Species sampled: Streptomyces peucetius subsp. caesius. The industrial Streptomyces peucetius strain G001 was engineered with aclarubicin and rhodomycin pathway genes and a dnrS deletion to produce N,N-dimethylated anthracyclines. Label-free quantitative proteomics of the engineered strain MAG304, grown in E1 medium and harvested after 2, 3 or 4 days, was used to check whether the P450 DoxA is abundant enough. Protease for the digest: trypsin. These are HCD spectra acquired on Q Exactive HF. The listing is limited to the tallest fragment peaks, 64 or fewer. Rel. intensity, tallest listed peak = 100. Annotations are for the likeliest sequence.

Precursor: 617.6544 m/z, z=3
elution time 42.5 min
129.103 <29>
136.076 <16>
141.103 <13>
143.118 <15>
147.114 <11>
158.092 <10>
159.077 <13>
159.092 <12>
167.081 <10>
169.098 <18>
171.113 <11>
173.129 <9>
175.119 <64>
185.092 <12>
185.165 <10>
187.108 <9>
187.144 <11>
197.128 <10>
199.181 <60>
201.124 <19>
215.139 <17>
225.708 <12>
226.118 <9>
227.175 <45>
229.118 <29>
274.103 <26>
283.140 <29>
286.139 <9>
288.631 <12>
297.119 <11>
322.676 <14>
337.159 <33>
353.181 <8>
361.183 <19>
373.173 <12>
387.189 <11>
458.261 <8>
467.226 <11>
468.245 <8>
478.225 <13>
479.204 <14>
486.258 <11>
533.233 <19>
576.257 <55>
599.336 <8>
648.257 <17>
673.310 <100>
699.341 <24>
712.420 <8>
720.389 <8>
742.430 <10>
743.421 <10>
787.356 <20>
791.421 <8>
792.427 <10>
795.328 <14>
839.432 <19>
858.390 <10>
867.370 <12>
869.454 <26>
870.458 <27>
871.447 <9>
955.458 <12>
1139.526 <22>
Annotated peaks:
141.103 PA-28 internal
158.092 y1-17
159.077 TG internal
167.081 PS-18 internal
169.098 PA internal
175.119 y1
185.092 PS internal
187.144 LT-28 internal
197.128 VP internal
199.181 a2
215.139 LT internal
227.175 b2
274.103 TGD internal
283.140 PAN internal
288.631 y5^2
337.159 y6^2
353.181 PSPA internal
373.173 TGDV internal
387.189 LTGD internal
467.226 PSPAN internal
478.225 y9^2
479.204 y4
576.257 y5
673.310 y6
712.420 b7
787.356 y7
858.390 y8
1139.526 y11
Candidate sequences:
1. IILTGDVPSPANPPSGC[+57.0215]R	firm
Mods: carbamidomethylation on C17
Theoretical neutral mass: 1849.9356 Da
Bond coverage: 9 of 17
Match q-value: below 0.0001
From protein: Dipeptide ABC transporter ATP-binding protein (OGH68_23890, A0ABY6IE24)
Location: 315-332
Apparently also in the isolation window: VRAEGADLGLAFDGDADR, 3+, precursor 616.64. Ions: y3 361.183, y5 533.233, y6 648.257, b7 699.341, y7 795.328, b9 869.454